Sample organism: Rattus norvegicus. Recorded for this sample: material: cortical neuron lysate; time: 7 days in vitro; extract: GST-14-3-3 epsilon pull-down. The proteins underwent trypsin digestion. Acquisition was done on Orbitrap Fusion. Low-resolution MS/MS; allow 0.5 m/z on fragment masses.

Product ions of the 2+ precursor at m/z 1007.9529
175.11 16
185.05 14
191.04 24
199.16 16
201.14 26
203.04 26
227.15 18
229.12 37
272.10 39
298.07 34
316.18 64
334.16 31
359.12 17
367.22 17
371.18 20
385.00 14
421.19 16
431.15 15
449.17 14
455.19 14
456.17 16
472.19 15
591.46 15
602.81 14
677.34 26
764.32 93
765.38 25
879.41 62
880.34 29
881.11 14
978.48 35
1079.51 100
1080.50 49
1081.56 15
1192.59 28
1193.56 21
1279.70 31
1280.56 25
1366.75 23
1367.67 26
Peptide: LDSMDSSSITVDSGFNSPR
Assignment confidence: 99%
Share of listed intensity explained: 72%
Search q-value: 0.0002
Protein match: Storkhead box 2 (Stox2, A0A8I5ZTK2)
Position in protein: 912-930
Precursor neutral mass: 2013.891 Da
What each peak is:
175.11 16 y1
185.05 14 unknown
191.04 24 unknown
199.16 16 unknown
201.14 26 a2
203.04 26 unknown
227.15 18 unknown
229.12 37 b2
272.10 39 y2
298.07 34 b3-H2O
316.18 64 b3
334.16 31 unknown
359.12 17 y3
367.22 17 unknown
371.18 20 unknown
385.00 14 unknown
421.19 16 unknown
431.15 15 unknown
449.17 14 unknown
455.19 14 y4-H2O
456.17 16 y4-NH3
472.19 15 unknown
591.46 15 unknown
602.81 14 unknown
677.34 26 y6
764.32 93 y7
765.38 25 y7 iso1
879.41 62 y8
880.34 29 y8 iso1
881.11 14 unknown
978.48 35 y9
1079.51 100 y10
1080.50 49 y10 iso1
1081.56 15 unknown
1192.59 28 y11
1193.56 21 y11 iso1
1279.70 31 y12
1280.56 25 y12 iso1
1366.75 23 y13
1367.67 26 unknown